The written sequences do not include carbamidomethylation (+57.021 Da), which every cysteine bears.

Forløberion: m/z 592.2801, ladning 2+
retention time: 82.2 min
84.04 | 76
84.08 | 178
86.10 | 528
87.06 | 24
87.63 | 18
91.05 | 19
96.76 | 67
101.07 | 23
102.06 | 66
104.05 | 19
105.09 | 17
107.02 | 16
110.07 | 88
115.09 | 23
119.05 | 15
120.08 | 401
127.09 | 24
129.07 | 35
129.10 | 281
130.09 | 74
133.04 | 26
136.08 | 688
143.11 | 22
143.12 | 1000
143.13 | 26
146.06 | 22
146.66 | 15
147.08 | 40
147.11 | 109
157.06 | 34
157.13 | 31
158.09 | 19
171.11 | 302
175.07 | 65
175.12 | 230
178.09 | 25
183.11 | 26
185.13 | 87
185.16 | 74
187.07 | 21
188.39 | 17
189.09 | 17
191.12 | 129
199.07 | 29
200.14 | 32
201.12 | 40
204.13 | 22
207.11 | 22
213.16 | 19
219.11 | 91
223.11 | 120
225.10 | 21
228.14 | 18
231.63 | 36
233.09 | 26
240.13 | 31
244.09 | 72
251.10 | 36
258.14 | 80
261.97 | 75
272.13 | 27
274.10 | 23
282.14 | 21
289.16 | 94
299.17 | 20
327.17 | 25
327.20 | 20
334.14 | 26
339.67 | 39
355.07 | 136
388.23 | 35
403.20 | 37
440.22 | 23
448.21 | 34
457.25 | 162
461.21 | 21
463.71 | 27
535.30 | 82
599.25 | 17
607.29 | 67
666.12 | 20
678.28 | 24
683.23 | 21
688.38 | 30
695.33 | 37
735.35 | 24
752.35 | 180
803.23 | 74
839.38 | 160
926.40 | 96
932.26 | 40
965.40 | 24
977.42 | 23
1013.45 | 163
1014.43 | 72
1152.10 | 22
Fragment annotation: y1 +R (175.12), y2 +N (289.16), y3 +V (388.23), y4 +F (535.30), y5 +C (695.33), y6 +G (752.35), y7 +S (839.38), y8 +S (926.40), y8++ (463.71), y9 +S (1013.45), b2 +GI (171.11), b3 +S (258.14), y1-NH3 (158.09), y2-NH3 (272.13), b3-H2O (240.13), b4-H2O (327.17), a2 (143.12), int SS-CO (147.08), int SS-H2O (157.06), int SS (175.07), int IS-H2O (183.11), int IS (201.12), immonium L/I (86.10), immonium N (87.06), immonium F (120.08), immonium C(cam) (133.04)
Peptide candidates: {"GISSSGCFVNR": "99%"}
Mods: only the fixed ones | Formula: C48H78N16O17S | Calculated mass: 1182.5452 Da | Error: +0.4 ppm | Neutral mass: 1182.546 Da | Order not fixed by the main ion series: G1-I2

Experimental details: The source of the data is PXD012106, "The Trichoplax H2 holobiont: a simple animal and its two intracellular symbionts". The material is from Trichoplax sp. H2. The sample: material: whole animals. Proteins were cut into peptides with trypsin. The peptide ions were fragmented by HCD; the mass spectrometer was Q Exactive.